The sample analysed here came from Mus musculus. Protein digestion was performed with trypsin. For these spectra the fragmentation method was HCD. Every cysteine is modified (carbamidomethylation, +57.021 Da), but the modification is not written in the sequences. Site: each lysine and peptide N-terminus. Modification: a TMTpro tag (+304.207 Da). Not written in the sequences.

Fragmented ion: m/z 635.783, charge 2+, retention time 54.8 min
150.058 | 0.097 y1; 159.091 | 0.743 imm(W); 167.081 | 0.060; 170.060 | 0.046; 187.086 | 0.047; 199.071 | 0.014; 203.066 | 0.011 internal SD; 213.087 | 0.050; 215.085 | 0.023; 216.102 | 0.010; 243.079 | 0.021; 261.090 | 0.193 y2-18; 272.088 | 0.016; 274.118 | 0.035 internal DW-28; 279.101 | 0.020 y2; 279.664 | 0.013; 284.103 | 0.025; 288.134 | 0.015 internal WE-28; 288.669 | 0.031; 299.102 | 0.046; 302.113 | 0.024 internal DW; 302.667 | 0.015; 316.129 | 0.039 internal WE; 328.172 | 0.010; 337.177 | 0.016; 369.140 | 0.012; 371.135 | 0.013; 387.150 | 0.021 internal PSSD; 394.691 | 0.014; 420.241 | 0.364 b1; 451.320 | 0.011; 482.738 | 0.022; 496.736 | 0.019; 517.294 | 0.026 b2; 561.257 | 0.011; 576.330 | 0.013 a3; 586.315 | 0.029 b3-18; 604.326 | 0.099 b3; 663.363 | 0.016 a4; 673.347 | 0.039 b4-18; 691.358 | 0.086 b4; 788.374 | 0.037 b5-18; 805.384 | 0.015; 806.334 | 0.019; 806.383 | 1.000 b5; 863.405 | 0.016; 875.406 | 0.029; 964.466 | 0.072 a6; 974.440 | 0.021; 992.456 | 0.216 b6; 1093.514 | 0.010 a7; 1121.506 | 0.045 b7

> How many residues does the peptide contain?
It has 8 residues.

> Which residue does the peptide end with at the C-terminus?
Methionine, symbol M.

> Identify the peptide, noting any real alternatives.
DPSSDWEM (99%)

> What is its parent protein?
Cell division cycle protein 16 homolog (Cdc16, Q8R349), residues 116 to 123.

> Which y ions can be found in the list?
y1 and y2.

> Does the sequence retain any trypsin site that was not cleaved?
Zero.

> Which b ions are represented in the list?
b1, b2, b3, b4, b5, b6 and b7.